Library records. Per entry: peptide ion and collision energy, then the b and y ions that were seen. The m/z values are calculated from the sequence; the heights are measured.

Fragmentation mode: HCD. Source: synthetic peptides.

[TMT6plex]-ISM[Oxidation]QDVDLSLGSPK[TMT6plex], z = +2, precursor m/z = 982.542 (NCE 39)
343.254	37	b1
376.276	18	y1
430.286	22	b2
473.328	100	y2
560.361	14	y3
577.322	3	b3
617.382	27	y4
705.380	1	b4
730.466	10	y5
817.498	12	y6
820.407	4	b5
919.476	1	b6
930.582	11	y7
1034.503	4	b7
1045.609	4	y8
1144.677	4	y9
1147.587	1	b8
1259.704	2	y10

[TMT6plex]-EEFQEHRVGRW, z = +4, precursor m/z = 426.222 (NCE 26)
270.821	6	y6 3+
337.198	4	y5 2+
359.213	29	b1
405.544	4	y9 3+
405.728	40	y6 2+
418.220	2	y3
470.249	74	y7 2+
488.255	100	b2
534.278	73	y8 2+
607.812	13	y9 2+
635.324	25	b3
672.334	2	y10 2+
763.382	4	b4
892.425	2	b5

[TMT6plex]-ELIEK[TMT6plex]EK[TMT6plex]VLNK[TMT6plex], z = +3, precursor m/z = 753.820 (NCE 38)
359.213	86	b1
376.276	100	y1
472.297	57	b2
490.319	49	y2
530.368	37	y5 2+
585.381	43	b3
594.889	9	y6 2+
600.866	14	b6 2+
603.403	64	y3
702.471	54	y4
714.424	40	b4
773.518	43	y7 2+
779.495	60	b7 2+
829.029	46	b8 2+
838.040	34	y8 2+
885.571	24	b9 2+
894.582	41	y9 2+
942.592	23	b10 2+
951.124	43	y10 2+
1059.729	17	y5
1071.681	11	b5
1188.772	9	y6
1200.724	9	b6

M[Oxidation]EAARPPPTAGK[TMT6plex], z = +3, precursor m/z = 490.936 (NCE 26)
252.671	4	y3 2+
277.085	20	b2
288.134	4	b5 2+
336.660	19	b6 2+
348.122	14	b3
376.276	7	y1
385.187	19	b7 2+
400.247	8	y6 2+
433.297	39	y2
433.713	5	b8 2+
448.774	28	y7 2+
484.237	14	b9 2+
504.334	37	y3
526.824	6	y8 2+
562.343	45	y9 2+
575.261	15	b5
597.861	100	y10 2+
605.382	17	y4
662.383	26	y11 2+
702.435	13	y5
967.467	3	b9

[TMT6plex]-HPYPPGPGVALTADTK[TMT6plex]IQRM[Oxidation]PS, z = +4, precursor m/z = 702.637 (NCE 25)
314.176	7	b3 2+
362.703	4	b4 2+
367.229	5	b1
439.740	2	b6 2+
516.777	2	b8 2+
566.311	3	b9 2+
601.830	5	b10 2+
603.347	2	y8 2+
627.345	47	b3
644.026	5	y16 3+
658.372	1	b11 2+
695.384	2	y18 3+
696.379	3	y10 2+
727.735	100	y19 3+
746.903	5	y11 2+
803.445	4	y12 2+
838.964	6	y13 2+
878.472	3	b6
917.009	1	y15 2+
965.535	3	y16 2+
994.046	2	y17 2+
1042.572	8	y18 2+
1091.099	1	y19 2+

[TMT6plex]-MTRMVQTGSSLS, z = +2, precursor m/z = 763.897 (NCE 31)
488.767	8	b6 2+
539.291	8	b7 2+
567.802	8	b8 2+
611.318	31	b9 2+
654.834	100	b10 2+
711.376	77	b11 2+
976.527	8	b6

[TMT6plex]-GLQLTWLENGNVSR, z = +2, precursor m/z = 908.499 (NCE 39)
175.119	42	y1
262.151	14	y2
287.192	63	b1
361.219	8	y3
400.276	62	b2
475.262	6	y4
528.334	100	b3
532.284	16	y5
641.418	44	b4
646.327	43	y6
742.466	52	b5
775.369	14	y7
888.453	18	y8
928.545	21	b6
1041.629	13	b7
1074.533	18	y9
1170.672	9	b8
1175.580	23	y10
1284.715	2	b9
1288.664	12	y11
1341.736	1	b10
1416.723	7	y12
1455.779	2	b11
1529.807	2	y13
1641.880	2	b13

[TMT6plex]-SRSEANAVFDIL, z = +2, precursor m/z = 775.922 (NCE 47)
132.102	3	y1
245.186	4	y2
317.202	4	b1
437.733	100	b6 2+
473.251	44	b7 2+
522.785	13	b8 2+
560.335	1	b3
596.320	3	b9 2+
653.833	9	b10 2+
689.378	9	b4
760.415	7	b5
874.458	29	b6
945.495	17	b7
1044.564	4	b8
1078.542	1	y10
1306.659	5	b10

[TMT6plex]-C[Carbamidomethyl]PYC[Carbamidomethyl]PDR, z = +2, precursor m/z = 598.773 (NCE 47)
175.119	100	y1
290.146	2	y2
387.199	17	y3
390.201	81	b1
487.254	7	b2
547.229	8	y4
650.317	17	b3
710.293	3	y5
807.345	19	y6
810.348	4	b4
1022.427	2	b6